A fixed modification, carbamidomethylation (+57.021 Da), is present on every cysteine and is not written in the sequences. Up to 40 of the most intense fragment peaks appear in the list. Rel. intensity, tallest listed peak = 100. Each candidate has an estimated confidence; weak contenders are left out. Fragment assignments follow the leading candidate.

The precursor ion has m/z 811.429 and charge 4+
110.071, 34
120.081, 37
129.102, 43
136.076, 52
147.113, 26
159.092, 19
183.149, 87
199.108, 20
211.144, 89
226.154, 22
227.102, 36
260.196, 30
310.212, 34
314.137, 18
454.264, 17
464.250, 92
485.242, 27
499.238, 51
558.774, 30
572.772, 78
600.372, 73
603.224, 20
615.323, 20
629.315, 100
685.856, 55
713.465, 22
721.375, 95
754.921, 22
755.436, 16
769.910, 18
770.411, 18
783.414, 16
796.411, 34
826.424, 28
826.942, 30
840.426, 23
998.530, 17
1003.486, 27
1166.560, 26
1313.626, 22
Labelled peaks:
147.11,y1
260.20,y2
600.37,y5
796.41,y14^2+
499.24,b9^2+
572.77,b10^2+
629.32,b11^2+
685.86,b12^2+
721.38,b13^2+
769.91,b14^2+
129.10,y1-18
183.15,int. PL-28
199.11,int. PE-28
211.14,int. PL
226.15,int. PK
227.10,int. PE
314.14,int. PES
454.26,int. LPKD
603.22,int. PESSSD
110.07,H immonium
120.08,F immonium
136.08,Y immonium
770.41,b14^2+ isotope
Possible sequences:
1. MRPLSMSGHFLLAPIPESSSDYLLPKDIK: probable
Formula: C147H236N36O42S2
Calculated monoisotopic mass: 3241.6879 Da
Intensity explained: 69%
Backbone bonds with an ion: 10 of 28

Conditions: The sample: run type: standard. How were the ions fragmented? By HCD. The peptides are synthetic standards.